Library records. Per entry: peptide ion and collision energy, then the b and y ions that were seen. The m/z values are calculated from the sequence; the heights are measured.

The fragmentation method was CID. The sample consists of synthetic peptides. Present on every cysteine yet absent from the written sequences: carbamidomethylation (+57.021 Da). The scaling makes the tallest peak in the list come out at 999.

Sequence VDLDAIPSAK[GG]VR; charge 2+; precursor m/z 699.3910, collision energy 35
386.227	10	y6(2+)
443.214	30	b4
514.251	100	b5
516.325	20	y3
592.343	30	y10(2+)
627.335	290	b6
674.394	20	y5
771.447	999	y6
884.531	70	y7
955.568	30	y8
1070.595	10	y9

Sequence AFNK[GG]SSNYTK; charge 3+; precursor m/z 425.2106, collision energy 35
147.113	10	y1
219.113	160	b2
248.160	30	y2
263.137	10	y4(2+)
288.150	170	b4(2+)
306.653	40	y5(2+)
331.666	60	b5(2+)
333.156	30	b3
350.169	70	y6(2+)
375.182	60	b6(2+)
411.224	70	y3
432.204	10	b7(2+)
471.238	130	y7(2+)
513.736	20	b8(2+)
525.267	190	y4
528.259	999	y8(2+)
564.259	10	b9(2+)
575.294	30	b4
601.794	70	y9(2+)
612.299	190	y5
662.326	20	b5
699.331	150	y6

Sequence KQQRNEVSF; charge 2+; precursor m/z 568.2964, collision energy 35
166.086	32	y1
253.118	204	y2
257.161	32	b2
328.185	21	b5(2+)
352.187	21	y3
385.219	54	b3
392.707	172	b6(2+)
442.241	999	b7(2+)
481.229	11	y4
485.757	881	b8(2+)
504.249	75	y8(2+)
541.320	140	b4
655.363	54	b5
751.373	75	y6
784.406	140	b6
879.432	226	y7
883.474	236	b7
970.506	21	b8
1007.490	365	y8

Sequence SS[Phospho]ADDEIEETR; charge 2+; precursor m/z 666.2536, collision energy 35
255.038	50	b2
276.167	230	y2
326.075	110	b3
405.209	539	y3
441.102	80	b4
534.252	999	y4
539.238	30	y9(2+)
556.129	70	b5
622.738	30	y10(2+)
647.336	380	y5
685.171	50	b6
776.378	170	y6
798.255	120	b7
891.405	270	y7
927.298	90	b8
1006.432	380	y8
1056.340	90	b9
1077.469	50	y9
1157.388	50	b10

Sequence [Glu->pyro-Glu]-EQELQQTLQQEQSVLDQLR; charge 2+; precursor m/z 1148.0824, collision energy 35
369.140	120	b3
416.262	190	y3
482.225	180	b4
531.289	589	y4
608.320	20	y10(2+)
610.283	190	b5
644.373	949	y5
672.349	10	y11(2+)
728.891	20	y12(2+)
738.342	270	b6
743.441	270	y6
779.415	40	y13(2+)
830.473	789	y7
839.389	490	b7
843.444	30	y14(2+)
907.474	390	y15(2+)
952.473	250	b8
958.532	460	y8
964.016	160	y16(2+)
1028.537	90	y17(2+)
1080.532	150	b9
1087.574	779	y9
1092.566	50	y18(2+)
1208.591	330	b10
1215.633	799	y10
1337.633	609	b11
1343.691	999	y11
1456.775	380	y12
1465.692	320	b12
1552.724	150	b13
1557.823	370	y13
1651.792	90	b14
1685.882	160	y14
1764.876	340	b15

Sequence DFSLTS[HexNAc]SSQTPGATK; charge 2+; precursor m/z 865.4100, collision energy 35
248.160	10	y2
350.135	20	b3
376.219	20	y4
438.725	20	y9(2+)
463.219	50	b4
473.272	999	y5
564.266	140	b5
574.320	270	y6
634.304	30	y11(2+)
702.378	160	y7
734.362	70	y13(2+)
789.410	350	y8
807.896	70	y14(2+)
854.378	100	b6
876.442	200	y9
941.410	10	b7
1028.442	10	b8
1166.554	40	y10
1257.548	110	b10
1267.601	50	y11
1380.685	100	y12
1467.717	30	y13
1482.659	40	b13
1583.707	20	b14

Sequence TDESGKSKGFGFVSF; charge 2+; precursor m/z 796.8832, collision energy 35
253.118	90	y2
346.124	130	b3
352.187	80	y3
417.204	10	b8(2+)
433.157	100	b4
444.734	40	y8(2+)
445.714	20	b9(2+)
488.250	30	y9(2+)
490.178	100	b5
499.255	30	y4
519.249	30	b10(2+)
547.759	30	b11(2+)
552.298	30	y10(2+)
556.277	40	y5
580.809	50	y11(2+)
618.273	180	b6
621.293	100	b12(2+)
624.325	400	y12(2+)
670.828	669	b13(2+)
688.846	999	y13(2+)
703.345	50	y6
705.305	390	b7
714.344	480	b14(2+)
746.359	100	y14(2+)
760.366	210	y7
833.400	320	b8
888.461	170	y8
890.421	120	b9
975.493	609	y9
1037.490	420	b10
1094.511	150	b11
1103.588	100	y10
1160.610	200	y11
1241.580	290	b12
1247.642	180	y12
1340.648	160	b13
1376.684	30	y13

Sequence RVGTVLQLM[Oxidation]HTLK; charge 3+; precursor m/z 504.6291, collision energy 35
147.113	28	y1
260.197	55	y2
313.703	139	b6(2+)
323.173	55	y5(2+)
361.245	194	y3
377.732	111	b7(2+)
379.715	166	y6(2+)
414.246	139	b4
434.274	194	b8(2+)
443.744	638	y7(2+)
498.303	777	y4
513.314	999	b5
549.821	83	y9(2+)
576.321	139	b10(2+)
600.344	28	y10(2+)
626.398	749	b6
628.855	55	y11(2+)
645.339	389	y5
683.387	361	b12(2+)
754.457	361	b7
758.423	527	y6
867.541	55	b8
886.482	222	y7

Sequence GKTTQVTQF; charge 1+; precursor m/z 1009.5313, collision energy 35
294.145	10	y2
388.219	20	b4
395.193	60	y3
494.261	30	y4
516.278	110	b5
615.346	699	b6
622.320	60	y5
716.394	400	b7
723.367	70	y6
824.415	40	y7
844.452	999	b8